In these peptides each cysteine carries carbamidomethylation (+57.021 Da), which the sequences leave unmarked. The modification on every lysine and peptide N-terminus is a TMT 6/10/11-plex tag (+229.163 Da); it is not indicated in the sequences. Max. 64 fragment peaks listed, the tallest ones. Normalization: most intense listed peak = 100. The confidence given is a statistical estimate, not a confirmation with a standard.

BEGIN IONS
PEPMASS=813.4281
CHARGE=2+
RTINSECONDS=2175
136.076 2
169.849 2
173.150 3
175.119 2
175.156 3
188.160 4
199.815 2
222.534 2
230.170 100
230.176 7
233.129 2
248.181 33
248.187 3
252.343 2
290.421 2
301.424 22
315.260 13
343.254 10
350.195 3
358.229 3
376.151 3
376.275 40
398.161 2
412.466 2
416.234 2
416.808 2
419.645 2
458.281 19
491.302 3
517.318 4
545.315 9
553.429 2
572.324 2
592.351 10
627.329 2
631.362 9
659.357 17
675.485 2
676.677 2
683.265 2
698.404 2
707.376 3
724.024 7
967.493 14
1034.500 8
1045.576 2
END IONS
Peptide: IDSNPYDTDK - 0.99
Modifications: only the fixed ones; Formula: C65[13C]8H114N14[15N]2O25; Calculated mass: 1624.8350 Da; Precursor mass error: +4.1 ppm; Explained intensity: 67%; Backbone bonds with an ion: 8 of 9; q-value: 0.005; Source protein: Vesicle-fusing ATPase (Nsf, P46460); Residues: 107-116; Species: Mus musculus; Precursor neutral mass: 1624.842 Da
Fragment annotation: 136.076 -> immonium Y, 230.170 -> cleaved tag, 315.260 -> a(1), 343.254 -> b(1), 376.151 -> internal PYD, 376.275 -> y(1), 458.281 -> b(2), 491.302 -> y(2), 517.318 -> a(3), 545.315 -> b(3), 592.351 -> y(3), 631.362 -> a(4), 659.357 -> b(4), 707.376 -> y(4), 967.493 -> y(6), 1034.500 -> b(7)

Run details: Sample source (organism): Mus musculus. Proteolysis was carried out with trypsin. Mass spectrometer: Q Exactive HF. Fragmentation method: HCD.